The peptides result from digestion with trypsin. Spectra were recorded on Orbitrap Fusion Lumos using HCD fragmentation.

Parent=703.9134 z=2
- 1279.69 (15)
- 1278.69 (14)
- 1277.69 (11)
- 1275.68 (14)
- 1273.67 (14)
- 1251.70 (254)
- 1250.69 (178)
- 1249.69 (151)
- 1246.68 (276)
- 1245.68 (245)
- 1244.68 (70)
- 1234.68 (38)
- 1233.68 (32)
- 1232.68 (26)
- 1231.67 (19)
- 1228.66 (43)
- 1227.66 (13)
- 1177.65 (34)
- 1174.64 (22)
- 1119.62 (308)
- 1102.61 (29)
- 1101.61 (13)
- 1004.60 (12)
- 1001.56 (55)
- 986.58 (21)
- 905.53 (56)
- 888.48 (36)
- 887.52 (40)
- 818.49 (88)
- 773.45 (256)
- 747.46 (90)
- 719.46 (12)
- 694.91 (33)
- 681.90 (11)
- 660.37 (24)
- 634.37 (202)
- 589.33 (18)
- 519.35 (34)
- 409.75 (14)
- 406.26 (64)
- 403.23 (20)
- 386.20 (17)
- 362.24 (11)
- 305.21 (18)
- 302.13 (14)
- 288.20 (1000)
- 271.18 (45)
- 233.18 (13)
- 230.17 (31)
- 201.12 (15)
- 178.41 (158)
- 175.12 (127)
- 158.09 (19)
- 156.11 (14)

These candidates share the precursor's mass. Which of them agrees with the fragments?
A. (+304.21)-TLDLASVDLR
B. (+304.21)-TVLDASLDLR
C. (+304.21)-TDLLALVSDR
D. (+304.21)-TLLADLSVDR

Best fit: A

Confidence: 0.99
What each peak is: 158.09 = y1-NH3; 175.12 = y1; 271.18 = y2-NH3; 288.20 = y2; 302.13 = internal SVD; 305.21 = whole tag; 386.20 = y3-NH3; 403.23 = y3; 406.26 = b1; 519.35 = b2; 589.33 = y5; 634.37 = b3; 660.37 = y6; 694.91 = precursor-H2O^2; 719.46 = a4; 747.46 = b4; 773.45 = y7; 818.49 = b5; 887.52 = b6-H2O; 888.48 = y8; 905.53 = b6; 986.58 = b7-H2O; 1001.56 = y9; 1004.60 = b7; 1101.61 = b8-H2O; 1119.62 = b8